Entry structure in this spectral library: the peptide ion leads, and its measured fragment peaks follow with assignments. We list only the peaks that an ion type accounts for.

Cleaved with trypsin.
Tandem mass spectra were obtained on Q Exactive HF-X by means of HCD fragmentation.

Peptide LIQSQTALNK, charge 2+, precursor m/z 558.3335
101.073	7	immonium Q
101.109	2	immonium K
129.104	100	y1-H2O
130.088	5	y1-NH3
147.115	9	y1
199.183	22	a2
227.178	5	b2
261.159	4	y2
374.245	2	y3
436.241	6	y8-H2O(2+)
546.332	4	y5
761.426	9	y7
871.479	3	y8-H2O
872.458	7	y8-NH3
889.484	10	y8
Assignment confidence: 99%

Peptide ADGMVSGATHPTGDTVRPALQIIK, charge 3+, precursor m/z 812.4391
104.055	6	immonium M
110.073	5	immonium H
129.104	13	y1-H2O
130.088	11	y1-NH3
147.115	29	y1
187.074	12	b2
189.072	6	internal GM
239.117	6	internal TH
244.096	49	b3
260.200	19	y2
304.100	8	internal DGM
347.142	23	a4
357.126	5	b4-H2O
373.285	5	y3
375.137	42	b4
403.169	10	internal DGMV
446.212	12	a5
474.210	13	b5
569.878	20	y10(2+)
750.418	21	y22(3+)
754.953	58	y14(2+)
806.437	11	parent-H2O(3+)
823.484	22	y15(2+)
874.007	25	y16(2+)
927.412	11	b10
938.040	40	y18(2+)
972.546	7	y19-H2O(2+)
981.556	100	y19(2+)
1031.089	37	y20(2+)
1088.562	18	b22(2+)
1145.110	8	b23(2+)
1297.576	5	b14
1508.902	17	y14
Assignment confidence: 99%

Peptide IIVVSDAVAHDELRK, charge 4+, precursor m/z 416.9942
110.073	10	immonium H
129.104	13	y1-H2O
147.114	14	y1
199.183	100	a2
227.178	45	b2
274.106	14	internal SDA
286.144	25	internal DAV
326.249	13	b3
373.177	8	internal VSDA
399.224	34	y6(2+)
434.740	31	y7(2+)
484.275	14	y8(2+)
519.796	20	y9(2+)
545.347	7	y4
577.310	10	y10(2+)
620.826	35	y11(2+)
660.380	21	y5
670.360	16	y12(2+)
797.438	16	y6
868.476	18	y7
Assignment confidence: 99%

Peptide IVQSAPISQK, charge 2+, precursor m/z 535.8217
101.073	25	immonium Q
129.104	32	y1-H2O
130.088	9	y1-NH3
131.083	7	internal SA-CO
147.115	20	y1
159.079	13	internal SA
185.167	100	a2
198.090	6	internal QS-H2O
213.162	36	b2
216.100	13	internal QS
228.137	17	internal VQ
286.677	20	y5(2+)
341.223	11	b3
362.208	28	y3
420.738	47	y8-H2O(2+)
572.347	67	y5
643.387	20	y6
730.419	55	y7
841.452	41	y8-NH3
858.479	47	y8
957.553	8	y9
Assignment confidence: 99%